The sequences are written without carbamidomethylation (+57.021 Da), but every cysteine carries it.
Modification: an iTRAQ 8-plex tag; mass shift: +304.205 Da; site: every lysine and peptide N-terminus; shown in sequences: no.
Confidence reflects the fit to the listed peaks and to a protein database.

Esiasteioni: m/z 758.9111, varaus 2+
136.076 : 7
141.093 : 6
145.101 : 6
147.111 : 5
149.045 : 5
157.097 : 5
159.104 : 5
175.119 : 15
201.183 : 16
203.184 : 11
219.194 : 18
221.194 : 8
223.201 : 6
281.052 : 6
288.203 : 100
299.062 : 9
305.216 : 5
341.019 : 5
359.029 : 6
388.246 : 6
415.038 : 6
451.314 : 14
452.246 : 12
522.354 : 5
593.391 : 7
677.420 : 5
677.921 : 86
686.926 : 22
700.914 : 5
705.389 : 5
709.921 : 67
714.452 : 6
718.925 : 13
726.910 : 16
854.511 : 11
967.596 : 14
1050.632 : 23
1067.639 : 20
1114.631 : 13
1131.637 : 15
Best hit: M[+15.9949]IAS[+79.9663]VIVDLR - very high, 99%
Intensity explained: 43%
Bond coverage: 4 of 9
Measured neutral mass: 1515.808 Da
Order not shown by the fragments: I2-S4, V5-D8
Ion assignments: y1 = 175.12, y2 = 288.20, cleaved tag = 305.22, b1 = 452.25, b4-98 = 705.39, parent-98^2+ = 709.92, y6 = 714.45, parent-64^2+ = 726.91, y8-98 = 854.51, y9-98 = 967.60, b8-98 = 1131.64

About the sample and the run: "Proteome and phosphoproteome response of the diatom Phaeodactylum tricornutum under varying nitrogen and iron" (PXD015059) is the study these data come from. Sampled organism(s): Phaeodactylum tricornutum. MS instrument: LTQ Orbitrap Velos.